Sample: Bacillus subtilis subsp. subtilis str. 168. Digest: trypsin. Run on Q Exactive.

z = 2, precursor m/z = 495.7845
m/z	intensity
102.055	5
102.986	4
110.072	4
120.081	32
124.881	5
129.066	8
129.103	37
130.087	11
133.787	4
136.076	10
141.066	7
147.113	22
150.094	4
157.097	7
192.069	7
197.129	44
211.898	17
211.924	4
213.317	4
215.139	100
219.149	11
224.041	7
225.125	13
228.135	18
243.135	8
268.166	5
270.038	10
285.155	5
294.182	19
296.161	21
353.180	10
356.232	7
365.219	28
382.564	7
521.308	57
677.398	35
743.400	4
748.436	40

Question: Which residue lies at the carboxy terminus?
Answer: Lysine, K.

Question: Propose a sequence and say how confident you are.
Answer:
  ELAGVGVAFK: very high, 99%

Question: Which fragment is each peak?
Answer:
- a2+, 215.139
- y5+, 521.308
- y8+, 748.436
- y1-H2O+, 129.103
- y7+, 677.398
- immonium F, 120.081
- y3+, 365.219
- y1+, 147.113
- b3-H2O+, 296.161
- y2+, 294.182
- int. AGV, 228.135
- b2-H2O+, 225.125
- y1-NH3+, 130.087
- b4-H2O+, 353.180
- int. AG, 129.066
- b2+, 243.135
- int. GV, 157.097
- int. AGVG, 285.155
- a1+, 102.055

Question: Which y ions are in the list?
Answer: y1, y2, y3, y5, y7 and y8.

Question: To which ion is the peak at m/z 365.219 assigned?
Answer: The ion y3+ gives the peak at m/z 365.219; it corresponds to the last 3 residues (AFK), charge 1+.